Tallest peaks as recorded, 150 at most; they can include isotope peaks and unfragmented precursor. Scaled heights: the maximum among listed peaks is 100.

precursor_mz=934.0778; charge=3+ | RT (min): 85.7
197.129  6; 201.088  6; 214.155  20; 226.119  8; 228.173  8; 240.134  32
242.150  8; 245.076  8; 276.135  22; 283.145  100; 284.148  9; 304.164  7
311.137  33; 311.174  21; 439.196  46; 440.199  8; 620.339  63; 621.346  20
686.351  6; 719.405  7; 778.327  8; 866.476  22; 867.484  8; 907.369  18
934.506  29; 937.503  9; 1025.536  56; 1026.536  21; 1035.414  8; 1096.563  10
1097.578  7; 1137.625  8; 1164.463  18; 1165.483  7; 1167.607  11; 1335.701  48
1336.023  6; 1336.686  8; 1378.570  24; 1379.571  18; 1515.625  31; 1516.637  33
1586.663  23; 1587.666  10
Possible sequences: {"YFQLYDEAALAHDVEQESEEEER": "90%"}
Modifications: none
Elemental formula: C121H174N30O47
Calculated mass: 2799.2148 Da
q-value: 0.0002
Observed mass: 2799.212 Da
Order not shown by the fragments: Y1-F2, L4-L10, D13-V14, S18-E21, E22-R23
Fragment matches: 283.145 [a(2)], 439.196 [b(3)], 311.137 [b(2)], 1516.637 [y(12) isotope], 1515.625 [y(12)], 1378.570 [y(11)], 1586.663 [y(13)], 276.135 [FQ internal], 214.155 [QL-CO internal], 1164.463 [y(9)], 1379.571 [y(11) isotope], 907.369 [y(7)], 1587.666 [y(13) isotope], 284.148 [a(2) isotope], 1035.414 [y(8)], 778.327 [y(6)], 242.150 [QL internal], 245.076 [DE internal], 440.199 [b(3) isotope], 304.164 [y(2)], 201.088 [EA internal]

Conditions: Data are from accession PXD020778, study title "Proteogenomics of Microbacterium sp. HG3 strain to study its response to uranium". Taxonomy: Microbacterium sp. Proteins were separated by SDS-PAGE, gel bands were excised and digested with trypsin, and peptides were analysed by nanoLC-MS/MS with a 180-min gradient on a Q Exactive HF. Digested with trypsin. Spectrometer: Q Exactive HF.